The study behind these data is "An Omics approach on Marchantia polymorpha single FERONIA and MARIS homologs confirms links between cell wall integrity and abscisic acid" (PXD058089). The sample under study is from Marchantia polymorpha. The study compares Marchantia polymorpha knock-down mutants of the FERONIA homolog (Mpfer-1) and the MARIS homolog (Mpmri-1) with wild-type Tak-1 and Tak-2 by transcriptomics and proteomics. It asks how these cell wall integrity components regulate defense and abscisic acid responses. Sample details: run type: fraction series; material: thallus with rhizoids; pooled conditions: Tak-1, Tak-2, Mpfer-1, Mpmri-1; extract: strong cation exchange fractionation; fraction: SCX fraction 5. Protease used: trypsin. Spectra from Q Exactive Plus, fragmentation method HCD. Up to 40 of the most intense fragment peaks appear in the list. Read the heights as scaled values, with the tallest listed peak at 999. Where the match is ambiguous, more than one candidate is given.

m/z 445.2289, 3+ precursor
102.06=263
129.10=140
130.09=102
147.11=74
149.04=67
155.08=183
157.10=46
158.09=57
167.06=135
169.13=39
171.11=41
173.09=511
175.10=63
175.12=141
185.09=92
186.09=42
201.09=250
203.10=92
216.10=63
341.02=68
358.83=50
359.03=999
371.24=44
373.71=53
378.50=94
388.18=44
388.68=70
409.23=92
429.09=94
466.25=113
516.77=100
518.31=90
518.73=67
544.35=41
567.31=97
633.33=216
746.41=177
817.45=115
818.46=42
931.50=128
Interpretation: AETTNALN(+0.98)NTKR
Conf.: 95%
Modified residues: deamidation on N8
Elemental formula: C53H92N18O22
Calculated monoisotopic mass: 1332.6634 Da
Cleavages seen: 8 of 11
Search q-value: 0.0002
Annotation: 175.12 y1, 518.31 y4, 633.33 y5, 746.41 y6, 373.71 y6^2, 817.45 y7, 409.23 y7^2, 931.50 y8, 466.25 y8^2, 516.77 y9^2, 567.31 y10^2, 201.09 b2, 158.09 y1-17, 173.09 a2, 185.09 internal-TT-18, 186.09 internal-NA, 203.10 internal-TT, 216.10 internal-TN, 388.18 internal-TTNA, 102.06 imm. E